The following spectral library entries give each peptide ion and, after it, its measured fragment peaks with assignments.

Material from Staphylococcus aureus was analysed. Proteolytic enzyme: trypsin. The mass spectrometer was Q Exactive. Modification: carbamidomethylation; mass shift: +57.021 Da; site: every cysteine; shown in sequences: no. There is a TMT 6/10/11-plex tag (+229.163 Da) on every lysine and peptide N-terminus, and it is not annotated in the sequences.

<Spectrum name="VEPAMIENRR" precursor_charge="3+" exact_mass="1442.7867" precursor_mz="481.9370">
<mz>102.055 104.053 110.072 112.087 136.076 141.102 143.118 169.097 175.119 182.081 217.137 230.170 248.181 300.138 301.244 308.193 329.239 376.276 385.230 413.271 418.204 428.237 430.286 441.266 445.263 458.281 473.265 491.275 514.273 527.837 531.289 534.267 539.269 555.334 557.279 574.306 592.352 598.376 604.329 626.371 669.335 670.363 687.389 690.357 705.434 729.417 757.412 791.404 801.403 804.465 812.409 818.430 830.419 870.497 872.440 889.465 962.594 969.494 986.520 999.538 1097.553 1200.772 1214.631 1285.669</mz>
<intensity>10 37 15 19 22 5 13 9 58 5 7 35 10 5 10 6 24 18 4 4 4 21 9 5 42 100 4 11 8 6 5 4 5 14 36 11 8 20 7 74 5 29 11 5 5 12 38 4 17 5 5 10 10 5 11 5 39 19 63 6 10 6 6 11</intensity>
<ann>"immonium E" "immonium M" "" "immonium R-NH3" "" "internal PA-CO" "" "internal PA" "y1" "" "" "cleaved tag" "" "internal PAM" "a1" "" "b1" "" "" "" "" "y3-NH3" "a2" "" "y3" "b2" "" "" "" "" "" "" "" "b3" "y4-NH3" "y4" "" "a4" "" "b4" "" "y5-NH3" "y5" "" "" "a5" "b5" "" "y6-NH3" "" "" "y6" "" "b6" "y7-NH3" "y7" "" "y8-NH3" "y8" "b7" "y9-H2O" "" "" ""</ann>
</Spectrum>
Probability correct: 99%

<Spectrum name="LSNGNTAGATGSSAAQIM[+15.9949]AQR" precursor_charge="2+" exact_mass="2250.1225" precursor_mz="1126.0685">
<mz>175.119 200.103 230.170 286.151 303.177 315.259 343.254 357.188 372.199 374.214 400.194 402.291 415.216 430.286 440.225 457.251 516.334 544.329 570.335 601.350 687.398 698.399 715.393 748.454 769.431 788.445 816.440 840.470 859.483 887.478 927.500 944.499 987.542 1014.531 1015.536 1052.043 1066.538 1079.564 1094.069 1116.583 1172.601 1243.637 1260.636 1300.659 1344.835 1371.696 1418.706 1472.741 1489.746 1617.805 1643.804 1644.814 1703.896 1758.857 1844.881 1845.886 1958.966 2012.981 2030.009 2126.102 2142.100 2152.108 2170.117 2188.131</mz>
<intensity>7 1 17 1 1 7 11 3 2 3 1 1 1 5 1 3 2 5 2 3 2 1 5 2 1 3 5 1 1 5 1 4 1 1 5 3 3 1 14 3 3 2 2 4 1 3 1 2 2 1 1 3 2 2 2 5 2 1 3 1 3 1 10 100</intensity>
<ann>"y1" "internal AGA" "cleaved tag" "y2-NH3" "y2" "a1" "b1" "y3-NH3" "" "y3" "" "a2" "" "b2" "" "y4-CH4SO" "a3" "b3" "y5-CH4SO" "b4" "a5" "y6-CH4SO" "b5" "" "y7-CH4SO" "a6" "b6" "y8-CH4SO" "a7" "b7" "y9-CH4SO" "b8" "a9" "y10-CH4SO" "b9" "" "" "" "parent-CH4SO++" "b10" "y12-CH4SO" "y13-CH4SO" "b12" "y14-CH4SO" "" "y15-CH4SO" "b14" "y16-CH4SO" "b15" "b16" "y18-CH4SO" "" "" "" "y20-CH4SO" "" "" "" "" "" "" "" "" ""</ann>
</Spectrum>
Probability correct: 99%